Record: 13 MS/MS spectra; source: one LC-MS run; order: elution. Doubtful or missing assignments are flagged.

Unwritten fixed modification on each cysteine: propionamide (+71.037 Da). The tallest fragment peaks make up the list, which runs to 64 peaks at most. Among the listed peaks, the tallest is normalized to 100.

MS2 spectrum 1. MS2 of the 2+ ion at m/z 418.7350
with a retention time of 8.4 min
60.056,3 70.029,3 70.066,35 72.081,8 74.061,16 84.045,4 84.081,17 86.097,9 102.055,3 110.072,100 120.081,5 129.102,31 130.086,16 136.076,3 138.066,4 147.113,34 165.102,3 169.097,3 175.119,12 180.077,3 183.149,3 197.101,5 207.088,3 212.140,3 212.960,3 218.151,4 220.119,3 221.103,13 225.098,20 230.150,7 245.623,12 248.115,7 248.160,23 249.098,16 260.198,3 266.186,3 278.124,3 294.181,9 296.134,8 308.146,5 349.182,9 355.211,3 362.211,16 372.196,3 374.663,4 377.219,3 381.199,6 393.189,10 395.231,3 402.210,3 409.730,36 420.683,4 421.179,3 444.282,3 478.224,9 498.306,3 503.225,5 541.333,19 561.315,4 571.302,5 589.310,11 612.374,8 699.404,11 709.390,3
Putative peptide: HSAPPVTK (99%)
Ion assignments: immonium P = 70.066, immonium V = 72.081, immonium T = 74.061, immonium K-17 = 84.081, immonium H = 110.072, y1-18 = 129.102, y1-17 = 130.086, y1 = 147.113, int(AP) = 169.097, b4^2 = 197.101, b2-18 = 207.088, b2 = 225.098, y2-18 = 230.150, b5^2 = 245.623, y2 = 248.160, b3-18 = 278.124, int(PPV) = 294.181, b3 = 296.134, b4 = 393.189, int(PPVT) = 395.231, precursor-18^2 = 409.730, y4 = 444.282, y5 = 541.333, a6 = 561.315, b6-18 = 571.302, b6 = 589.310, y6 = 612.374, y7 = 699.404

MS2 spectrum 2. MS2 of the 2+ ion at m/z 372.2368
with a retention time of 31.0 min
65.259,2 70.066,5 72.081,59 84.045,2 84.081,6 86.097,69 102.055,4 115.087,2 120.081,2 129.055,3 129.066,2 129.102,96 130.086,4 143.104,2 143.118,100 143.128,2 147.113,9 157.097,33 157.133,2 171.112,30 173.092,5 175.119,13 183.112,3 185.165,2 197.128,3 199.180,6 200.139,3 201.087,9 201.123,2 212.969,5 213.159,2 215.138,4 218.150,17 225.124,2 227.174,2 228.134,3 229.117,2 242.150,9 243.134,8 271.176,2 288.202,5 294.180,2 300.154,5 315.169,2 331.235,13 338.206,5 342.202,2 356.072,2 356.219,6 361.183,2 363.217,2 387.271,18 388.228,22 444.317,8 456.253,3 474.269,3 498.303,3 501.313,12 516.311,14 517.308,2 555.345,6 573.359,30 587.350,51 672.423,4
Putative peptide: AVEILAK (99%)
Ion assignments: immonium V = 72.081, immonium E-18 = 84.045, immonium K-17 = 84.081, immonium L/I = 86.097, immonium E = 102.055, y1-18 = 129.102, y1-17 = 130.086, a2 = 143.118, y1 = 147.113, b2 = 171.112, int(IL-28) = 199.180, y2-18 = 200.139, y2-17 = 201.123, int(EI-28) = 215.138, y2 = 218.150, int(EI-18) = 225.124, int(IL) = 227.174, int(VE) = 229.117, int(EI) = 243.134, b3 = 300.154, y3 = 331.235, int(EIL-18) = 338.206, int(VEI) = 342.202, int(EIL) = 356.219, y4 = 444.317, y5-18 = 555.345, y5 = 573.359, y6 = 672.423

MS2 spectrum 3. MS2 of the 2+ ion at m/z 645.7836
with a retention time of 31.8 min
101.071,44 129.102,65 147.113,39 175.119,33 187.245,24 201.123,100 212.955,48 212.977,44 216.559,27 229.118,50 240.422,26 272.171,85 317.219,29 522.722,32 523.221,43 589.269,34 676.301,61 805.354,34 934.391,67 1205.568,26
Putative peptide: DIQEESGMEPR (99%)
Ion assignments: immonium Q = 101.071, y1 = 175.119, a2 = 201.123, b2 = 229.118, y2 = 272.171, y9-18^2 = 522.722, y9-17^2 = 523.221, y5 = 589.269, y6 = 676.301, y7 = 805.354, y8 = 934.391

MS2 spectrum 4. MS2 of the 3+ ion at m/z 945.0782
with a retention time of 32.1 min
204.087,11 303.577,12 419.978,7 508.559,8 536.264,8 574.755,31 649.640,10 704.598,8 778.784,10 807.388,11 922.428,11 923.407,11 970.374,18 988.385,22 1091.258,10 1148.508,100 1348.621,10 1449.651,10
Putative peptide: EDEKGDAAGDPGNQTSIPEDAEASGGSTK (90%)
Ion assignments: y6 = 536.264, y12^2 = 574.755, y9 = 807.388, y10 = 922.428, b10-18 = 970.374, b10 = 988.385, y12 = 1148.508, y14 = 1348.621, y15 = 1449.651

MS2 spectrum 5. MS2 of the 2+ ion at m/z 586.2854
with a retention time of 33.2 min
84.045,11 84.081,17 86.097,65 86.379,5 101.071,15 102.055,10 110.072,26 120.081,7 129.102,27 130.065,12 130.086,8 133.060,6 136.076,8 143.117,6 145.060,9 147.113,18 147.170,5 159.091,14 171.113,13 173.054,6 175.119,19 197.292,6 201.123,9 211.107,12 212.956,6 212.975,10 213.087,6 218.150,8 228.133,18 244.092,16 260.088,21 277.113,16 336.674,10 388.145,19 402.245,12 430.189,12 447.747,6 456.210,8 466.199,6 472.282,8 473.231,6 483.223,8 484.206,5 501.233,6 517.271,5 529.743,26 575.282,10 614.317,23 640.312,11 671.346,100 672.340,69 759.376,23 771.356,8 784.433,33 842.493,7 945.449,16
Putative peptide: SGDQLGPDNLR (90%)
Ion assignments: immonium Q-17 = 84.045, immonium L/I = 86.097, immonium Q = 101.071, b2 = 145.060, y1 = 175.119, b3 = 260.088, b4 = 388.145, y3 = 402.245, y8-18^2 = 447.747, a5 = 473.231, b5-18 = 483.223, b5-17 = 484.206, b5 = 501.233, y4 = 517.271, y5 = 614.317, y6 = 671.346, y7 = 784.433

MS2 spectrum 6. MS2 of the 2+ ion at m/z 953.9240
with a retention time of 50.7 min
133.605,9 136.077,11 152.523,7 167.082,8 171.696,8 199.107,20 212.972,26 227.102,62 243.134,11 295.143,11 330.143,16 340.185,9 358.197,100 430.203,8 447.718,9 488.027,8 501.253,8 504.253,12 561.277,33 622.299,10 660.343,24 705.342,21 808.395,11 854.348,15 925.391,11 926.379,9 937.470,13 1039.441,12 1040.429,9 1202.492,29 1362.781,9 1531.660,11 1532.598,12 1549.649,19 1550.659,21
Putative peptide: NSGNHCGIANYPSYPEI (90%)
Ion assignments: immonium Y = 136.077, int(PE-28) = 199.107, int(PE) = 227.102, y2-18 = 243.134, y3-18 = 340.185, y3 = 358.197, y6 = 705.342, b8 = 854.348, b9 = 925.391, b10 = 1039.441, b11 = 1202.492, b14-18 = 1531.660, b14-17 = 1532.598, b14 = 1549.649, b14+i = 1550.659

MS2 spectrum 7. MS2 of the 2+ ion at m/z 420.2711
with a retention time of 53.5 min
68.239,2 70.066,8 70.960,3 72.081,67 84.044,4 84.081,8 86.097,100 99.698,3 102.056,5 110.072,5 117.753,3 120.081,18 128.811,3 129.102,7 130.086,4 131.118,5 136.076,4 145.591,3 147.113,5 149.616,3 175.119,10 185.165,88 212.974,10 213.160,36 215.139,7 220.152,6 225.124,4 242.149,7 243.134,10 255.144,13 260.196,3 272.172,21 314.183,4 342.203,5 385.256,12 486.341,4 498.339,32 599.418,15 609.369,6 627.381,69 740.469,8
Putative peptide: VLELIPR (95%)
Ion assignments: immonium P = 70.066, immonium V = 72.081, immonium E-18 = 84.044, immonium L/I = 86.097, immonium E = 102.056, y1 = 175.119, a2 = 185.165, b2 = 213.160, int(LE-28) = 215.139, int(LE-18) = 225.124, int(LE) = 243.134, y2-17 = 255.144, y2 = 272.172, b3 = 342.203, y3 = 385.256, y4 = 498.339, y5-18 = 609.369, y5 = 627.381, y6 = 740.469

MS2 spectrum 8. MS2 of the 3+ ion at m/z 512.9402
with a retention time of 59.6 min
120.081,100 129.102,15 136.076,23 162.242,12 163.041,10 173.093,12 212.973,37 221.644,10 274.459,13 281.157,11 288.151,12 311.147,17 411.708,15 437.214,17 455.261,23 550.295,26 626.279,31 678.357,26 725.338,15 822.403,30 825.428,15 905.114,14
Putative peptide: LNQVIFPVSYNDK (90%)
Ion assignments: immonium F = 120.081, y1-18 = 129.102, immonium Y = 136.076, y7^2 = 411.708, b4 = 455.261, y5 = 626.279, y6 = 725.338, y7 = 822.403
Likely co-fragmented peptide: EAFQLFDR [z=2] - y3 = 437.214, y4 = 550.295, y5 = 678.357, y6 = 825.428

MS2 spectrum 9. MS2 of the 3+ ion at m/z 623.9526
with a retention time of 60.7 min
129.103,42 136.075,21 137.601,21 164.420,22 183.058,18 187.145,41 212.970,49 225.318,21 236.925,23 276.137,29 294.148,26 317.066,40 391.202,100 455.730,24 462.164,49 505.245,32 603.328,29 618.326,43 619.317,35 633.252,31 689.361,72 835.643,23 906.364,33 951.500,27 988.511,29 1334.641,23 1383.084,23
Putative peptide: DGGQQFSGEFQALNPM[Oxidation]K (90%)
Ion assignments: y1-18 = 129.103, y2-18 = 276.137, y2 = 294.148, y3 = 391.202, y4 = 505.245, y5 = 618.326, b6 = 633.252, y6 = 689.361, b9 = 906.364

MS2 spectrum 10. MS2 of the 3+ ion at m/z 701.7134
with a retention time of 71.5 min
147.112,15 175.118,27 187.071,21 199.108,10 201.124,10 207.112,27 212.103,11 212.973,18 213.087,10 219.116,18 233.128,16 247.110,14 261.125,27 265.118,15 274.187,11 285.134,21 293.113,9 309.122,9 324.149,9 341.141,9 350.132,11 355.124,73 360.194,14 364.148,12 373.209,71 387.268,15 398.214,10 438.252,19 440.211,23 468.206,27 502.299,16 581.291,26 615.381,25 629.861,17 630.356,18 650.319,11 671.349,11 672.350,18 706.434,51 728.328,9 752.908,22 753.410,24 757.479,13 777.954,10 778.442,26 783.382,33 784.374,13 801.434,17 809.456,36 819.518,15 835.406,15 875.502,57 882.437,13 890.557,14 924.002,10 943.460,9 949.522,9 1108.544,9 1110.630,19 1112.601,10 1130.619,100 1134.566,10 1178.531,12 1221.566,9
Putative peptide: EGADLLM[Oxidation]VKPGTPYLDIVR (99%)
Ion assignments: y1 = 175.118, b2 = 187.071, int(TP) = 199.108, int(M[Oxidation]V-28) = 219.116, int(M[Oxidation]V) = 247.110, int(LM[Oxidation]) = 261.125, y2 = 274.187, b4-18 = 355.124, int(LM[Oxidation]V) = 360.194, y3 = 387.268, y7^2 = 438.252, b5-18 = 468.206, y4 = 502.299, b6-18 = 581.291, y5 = 615.381, y11^2 = 629.861, b7-18 = 728.328, y13^2 = 752.908, y13^2+i = 753.410, y6 = 778.442, y14^2 = 809.456, y7 = 875.502, y10-18 = 1112.601, y10 = 1130.619

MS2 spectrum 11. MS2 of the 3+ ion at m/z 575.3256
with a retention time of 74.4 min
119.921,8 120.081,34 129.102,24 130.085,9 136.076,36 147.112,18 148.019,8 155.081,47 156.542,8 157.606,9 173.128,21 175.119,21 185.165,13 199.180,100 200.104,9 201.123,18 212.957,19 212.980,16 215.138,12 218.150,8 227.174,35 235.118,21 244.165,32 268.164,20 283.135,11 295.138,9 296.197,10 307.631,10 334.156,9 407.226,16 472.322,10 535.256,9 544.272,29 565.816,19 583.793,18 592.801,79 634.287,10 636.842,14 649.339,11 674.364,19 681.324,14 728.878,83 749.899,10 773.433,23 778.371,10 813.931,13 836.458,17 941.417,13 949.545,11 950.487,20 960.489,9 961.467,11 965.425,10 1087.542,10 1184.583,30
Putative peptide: LLLSIPHSDLLDYPK (99%)
Ion assignments: y1-18 = 129.102, y1-17 = 130.085, immonium Y = 136.076, y1 = 147.112, a2 = 199.180, b2 = 227.174, y2 = 244.165, y3 = 407.226, y9^2 = 544.272, y10-18^2 = 583.793, y10^2 = 592.801, y11^2 = 649.339, y8 = 950.487, y9 = 1087.542, y10 = 1184.583

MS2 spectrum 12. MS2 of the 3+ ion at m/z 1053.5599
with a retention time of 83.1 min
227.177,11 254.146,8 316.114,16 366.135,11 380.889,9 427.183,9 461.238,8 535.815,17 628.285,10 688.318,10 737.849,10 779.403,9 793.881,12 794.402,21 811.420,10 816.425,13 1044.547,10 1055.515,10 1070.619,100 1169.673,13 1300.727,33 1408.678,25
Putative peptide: VTYLTAQGDPAEEVLGTIMVPGSQNTLLLK (60%); alternatively anything else (40%)
Ion assignments: int(LL) = 227.177, int(PAEE) = 427.183, y10^2 = 535.815, b8-18 = 816.425, y10 = 1070.619, y11 = 1169.673, y12 = 1300.727

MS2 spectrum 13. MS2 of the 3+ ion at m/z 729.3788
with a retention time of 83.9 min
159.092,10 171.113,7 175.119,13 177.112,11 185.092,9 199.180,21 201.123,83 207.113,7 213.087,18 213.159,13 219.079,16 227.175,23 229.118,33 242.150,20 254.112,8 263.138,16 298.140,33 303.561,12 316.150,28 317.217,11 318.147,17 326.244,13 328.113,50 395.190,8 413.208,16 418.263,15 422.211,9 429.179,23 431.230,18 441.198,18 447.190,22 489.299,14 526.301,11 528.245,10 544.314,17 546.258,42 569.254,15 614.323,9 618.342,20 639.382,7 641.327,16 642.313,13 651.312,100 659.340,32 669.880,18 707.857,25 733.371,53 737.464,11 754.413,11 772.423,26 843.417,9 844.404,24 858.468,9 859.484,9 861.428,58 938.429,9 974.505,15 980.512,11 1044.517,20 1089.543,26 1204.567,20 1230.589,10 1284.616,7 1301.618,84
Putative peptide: DLSMVILLPDDIQDEATGLK (99%)
Ion assignments: int(GL) = 171.113, int(PD-28) = 185.092, int(IL-28) = 199.180, a2 = 201.123, int(PD) = 213.087, int(VI) = 213.159, int(SM) = 219.079, int(IL) = 227.175, b2 = 229.118, int(IQ) = 242.150, b3-18 = 298.140, b3 = 316.150, y3 = 317.217, int(SMV) = 318.147, int(VIL) = 326.244, int(PDD) = 328.113, y4 = 418.263, y8-18^2 = 422.211, b4-18 = 429.179, int(LSMV) = 431.230, int(LPDD) = 441.198, b4 = 447.190, y5 = 489.299, b5-18 = 528.245, b5 = 546.258, int(PDDIQ) = 569.254, y6 = 618.342, b6-18 = 641.327, y12-18^2 = 642.313, y12^2 = 651.312, b6 = 659.340, y13^2 = 707.857, y7 = 733.371, b7-18 = 754.413, b7 = 772.423, y8-18 = 843.417, y8-17 = 844.404, y8 = 861.428, y9 = 974.505, y10 = 1089.543, y11 = 1204.567, y12 = 1301.618

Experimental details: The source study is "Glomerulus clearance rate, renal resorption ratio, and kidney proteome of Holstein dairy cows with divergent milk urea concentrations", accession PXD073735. Taxon: Bos taurus. Recorded for this sample: strain: German Holstein; material: kidney cortex and medulla; medium: total mixed ration, 15% crude protein. enzyme=trypsin. Instrument for these spectra: Q Exactive HF.